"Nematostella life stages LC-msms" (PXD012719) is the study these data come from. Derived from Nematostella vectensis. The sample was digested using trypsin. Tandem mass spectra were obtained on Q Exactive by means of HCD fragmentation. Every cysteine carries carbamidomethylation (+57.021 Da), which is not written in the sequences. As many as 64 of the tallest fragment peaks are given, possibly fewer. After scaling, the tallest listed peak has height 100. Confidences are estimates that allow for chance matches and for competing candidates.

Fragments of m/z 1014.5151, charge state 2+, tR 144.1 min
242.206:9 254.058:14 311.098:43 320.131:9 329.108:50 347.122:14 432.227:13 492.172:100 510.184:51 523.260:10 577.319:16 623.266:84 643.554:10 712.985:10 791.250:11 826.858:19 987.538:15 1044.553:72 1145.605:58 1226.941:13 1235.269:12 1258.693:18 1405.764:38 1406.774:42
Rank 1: (carb)-DTSYLFITGPDVVETVTK
Assignment confidence: 40%
Assigned peaks: b3-H2O = 329.108 | b3 = 347.122 | b4-H2O = 492.172 | b4 = 510.184 | y5 = 577.319 | b5 = 623.266 | y9 = 987.538 | y10 = 1044.553 | y11 = 1145.605 | y12 = 1258.693 | y13 = 1405.764 | y13 M+1 = 1406.774